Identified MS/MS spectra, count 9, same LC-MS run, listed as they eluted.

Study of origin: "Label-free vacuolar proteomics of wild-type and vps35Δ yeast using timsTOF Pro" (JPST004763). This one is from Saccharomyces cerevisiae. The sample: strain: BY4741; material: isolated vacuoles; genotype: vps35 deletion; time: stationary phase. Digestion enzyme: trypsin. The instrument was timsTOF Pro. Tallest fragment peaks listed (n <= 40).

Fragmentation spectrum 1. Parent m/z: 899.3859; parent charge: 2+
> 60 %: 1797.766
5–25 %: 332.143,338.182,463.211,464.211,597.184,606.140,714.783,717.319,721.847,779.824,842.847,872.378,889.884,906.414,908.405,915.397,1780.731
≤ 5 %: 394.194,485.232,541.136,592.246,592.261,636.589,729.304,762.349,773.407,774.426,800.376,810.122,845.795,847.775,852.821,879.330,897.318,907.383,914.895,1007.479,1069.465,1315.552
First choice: LQNEEDYSGGIEQC(cam)R [0.99]
Modified residues: carbamidomethylation on C14
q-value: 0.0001
Peaks accounted for:
463.211: y3
592.246: y4
762.349: y6
906.414: y8
1069.465: y9
842.847: y14²⁺
485.232: b4
729.304: b6
338.182: b3-H2O
1797.766: prec

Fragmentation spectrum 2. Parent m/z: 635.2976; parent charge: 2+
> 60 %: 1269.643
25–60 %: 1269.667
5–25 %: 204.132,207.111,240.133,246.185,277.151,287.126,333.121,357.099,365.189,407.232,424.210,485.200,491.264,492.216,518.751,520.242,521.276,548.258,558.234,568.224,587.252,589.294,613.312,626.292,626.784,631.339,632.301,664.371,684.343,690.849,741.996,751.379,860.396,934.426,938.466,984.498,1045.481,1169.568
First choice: YATSYAYQFR [0.90]
Modified residues: none
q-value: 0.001
Peaks accounted for:
613.312: y4
684.343: y5
424.210: y6²⁺
934.426: y7
207.111: a2
626.292: prec-H2O²⁺
626.784: prec-NH3²⁺

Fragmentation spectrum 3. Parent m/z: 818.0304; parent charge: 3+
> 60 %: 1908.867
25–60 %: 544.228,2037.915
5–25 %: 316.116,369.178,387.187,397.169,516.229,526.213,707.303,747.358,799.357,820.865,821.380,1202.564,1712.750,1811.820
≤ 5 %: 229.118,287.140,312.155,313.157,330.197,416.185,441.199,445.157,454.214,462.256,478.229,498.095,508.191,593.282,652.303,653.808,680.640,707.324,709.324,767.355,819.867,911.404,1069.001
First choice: EGEVEPVDMYTPDTAADEEARK [0.90]
Modified residues: none
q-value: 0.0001
Peaks accounted for:
747.358: y6
1202.564: y11
652.303: y12²⁺
799.357: y14²⁺
1712.750: y15
1811.820: y16
1908.867: y17
2037.915: y18
1069.001: y19²⁺
316.116: b3
544.228: b5
593.282: y11-NH3²⁺
397.169: b4-H2O
526.213: b5-H2O
516.229: a5
229.118: internal EV
312.155: internal PVD
441.199: internal EPVD
445.157: internal ADEE

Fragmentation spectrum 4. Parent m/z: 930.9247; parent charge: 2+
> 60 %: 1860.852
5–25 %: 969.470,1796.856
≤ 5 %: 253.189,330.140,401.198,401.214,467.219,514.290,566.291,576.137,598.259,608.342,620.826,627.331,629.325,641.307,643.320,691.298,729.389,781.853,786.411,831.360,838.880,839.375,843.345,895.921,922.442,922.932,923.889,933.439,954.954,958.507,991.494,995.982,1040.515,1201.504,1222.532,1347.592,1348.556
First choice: ALDTIEDDM(ox)SIEHDLK [0.90]
Modified residues: oxidation on M9
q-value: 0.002
Peaks accounted for:
1347.592: y11
838.880: y14²⁺
401.198: b4
514.290: b5
643.320: b6
1201.504: y10-NH3
1860.852: prec
839.375: y14²⁺ 13C

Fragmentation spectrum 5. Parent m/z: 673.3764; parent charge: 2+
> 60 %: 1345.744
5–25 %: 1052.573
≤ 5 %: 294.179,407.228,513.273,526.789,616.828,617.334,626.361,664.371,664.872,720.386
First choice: INEIRPLTDFK [0.90]
Modified residues: none
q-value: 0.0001
Peaks accounted for:
294.179: y2
720.386: y6
616.828: y10²⁺
626.361: b5
1052.573: b9
526.789: b9²⁺
664.371: prec-H2O²⁺
664.872: prec-NH3²⁺
1345.744: prec

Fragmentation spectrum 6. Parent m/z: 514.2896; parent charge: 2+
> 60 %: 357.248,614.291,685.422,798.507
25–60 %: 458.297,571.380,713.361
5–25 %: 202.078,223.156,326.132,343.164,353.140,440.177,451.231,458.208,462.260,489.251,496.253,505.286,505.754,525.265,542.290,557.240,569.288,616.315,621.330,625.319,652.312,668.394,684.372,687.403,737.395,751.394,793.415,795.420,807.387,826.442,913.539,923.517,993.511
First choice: NDLNLTPLK [0.99]
Modified residues: none
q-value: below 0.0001
Peaks accounted for:
357.248: y3
458.297: y4
571.380: y5
685.422: y6
798.507: y7
913.539: y8
343.164: b3
668.394: y6-NH3
326.132: b3-NH3
440.177: b4-NH3
202.078: a2
505.286: prec-H2O²⁺

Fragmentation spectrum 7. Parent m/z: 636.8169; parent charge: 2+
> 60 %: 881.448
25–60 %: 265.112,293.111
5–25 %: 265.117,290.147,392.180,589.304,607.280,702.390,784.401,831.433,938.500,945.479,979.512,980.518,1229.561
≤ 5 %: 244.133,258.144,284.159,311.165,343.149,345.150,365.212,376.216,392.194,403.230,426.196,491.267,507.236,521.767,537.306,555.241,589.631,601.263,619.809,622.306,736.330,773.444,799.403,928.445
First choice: YEVPFFNTQK [0.90]
Modified residues: none
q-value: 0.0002
Peaks accounted for:
376.216: y3
784.401: y6
881.448: y7
980.518: y8
293.111: b2
392.180: b3
258.144: y2-NH3
265.117: a2
392.194: internal PFF
491.267: internal VPFF

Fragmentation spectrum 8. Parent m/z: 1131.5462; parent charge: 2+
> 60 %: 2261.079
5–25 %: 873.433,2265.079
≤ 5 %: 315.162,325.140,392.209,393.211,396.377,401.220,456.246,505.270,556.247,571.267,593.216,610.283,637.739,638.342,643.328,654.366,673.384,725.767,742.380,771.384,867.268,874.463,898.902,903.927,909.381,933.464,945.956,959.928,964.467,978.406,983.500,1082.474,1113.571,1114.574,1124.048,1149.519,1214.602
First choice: QDVIDSLTQIC(cam)DSNPAISASK [0.90]
Modified residues: carbamidomethylation on C11
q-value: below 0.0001
Peaks accounted for:
392.209: y4
673.384: y7
874.463: y9
1149.519: y11
903.927: y17²⁺
456.246: b4
571.267: b5
771.384: b7
1113.571: b10
315.162: a3
1114.574: b10 13C

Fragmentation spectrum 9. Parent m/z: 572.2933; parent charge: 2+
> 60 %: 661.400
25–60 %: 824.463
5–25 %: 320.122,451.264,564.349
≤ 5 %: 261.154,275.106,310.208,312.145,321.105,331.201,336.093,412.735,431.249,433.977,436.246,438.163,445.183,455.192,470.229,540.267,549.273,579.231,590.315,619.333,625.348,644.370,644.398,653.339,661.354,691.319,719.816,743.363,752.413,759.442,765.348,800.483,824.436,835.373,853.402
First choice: DGFYPIYIR [0.99]
Modified residues: none
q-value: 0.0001
Peaks accounted for:
451.264: y3
564.349: y4
661.400: y5
331.201: y5²⁺
824.463: y6
412.735: y6²⁺
320.122: b3
644.370: y5-NH3